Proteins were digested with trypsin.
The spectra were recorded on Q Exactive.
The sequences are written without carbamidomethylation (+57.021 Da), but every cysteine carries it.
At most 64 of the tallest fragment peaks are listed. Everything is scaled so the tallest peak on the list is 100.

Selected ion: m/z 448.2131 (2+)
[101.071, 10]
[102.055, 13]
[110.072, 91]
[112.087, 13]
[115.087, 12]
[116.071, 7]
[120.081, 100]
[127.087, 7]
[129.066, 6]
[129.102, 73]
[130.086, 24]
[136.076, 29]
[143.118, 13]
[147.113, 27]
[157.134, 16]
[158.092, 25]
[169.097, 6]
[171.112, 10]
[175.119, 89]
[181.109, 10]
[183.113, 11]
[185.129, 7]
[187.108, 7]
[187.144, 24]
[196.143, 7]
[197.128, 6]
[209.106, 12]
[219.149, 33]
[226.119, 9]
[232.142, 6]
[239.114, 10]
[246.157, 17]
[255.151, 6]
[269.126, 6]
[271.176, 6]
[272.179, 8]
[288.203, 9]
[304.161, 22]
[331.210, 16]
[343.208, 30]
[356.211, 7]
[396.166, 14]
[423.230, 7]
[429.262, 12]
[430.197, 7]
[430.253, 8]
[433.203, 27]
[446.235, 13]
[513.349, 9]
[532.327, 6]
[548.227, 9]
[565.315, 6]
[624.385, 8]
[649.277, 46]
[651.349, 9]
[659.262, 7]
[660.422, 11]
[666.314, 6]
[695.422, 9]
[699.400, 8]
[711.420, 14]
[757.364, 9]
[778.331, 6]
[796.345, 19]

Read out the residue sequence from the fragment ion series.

Since the precursor at m/z 448.2131 has charge 2+, its neutral mass is 894.412 Da.

With water plus a proton (19.018) as the starting point, the y ladder from the C-terminus reads:
y1 175.119: +156.101 = R
y2 304.161: +129.042 = E
y3 433.203: +129.042 = E
y4 548.227: +115.024 = D
y5 649.277: +101.050 = T
y6 796.345: +147.068 = F
Mass difference, last y ion to MH+: 99.07 = V

It matches VFTDEER, which is 894.408 Da by calculation.

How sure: 0.99
Annotation: {"immonium F": 120.08, "y1": 175.12, "y5": 649.28, "a2": 219.15, "y3": 433.20, "y1-NH3": 158.09, "y2": 304.16, "y6": 796.35, "immonium R-NH3": 112.09, "immonium E": 102.06, "y4": 548.23, "y6-H2O": 778.33}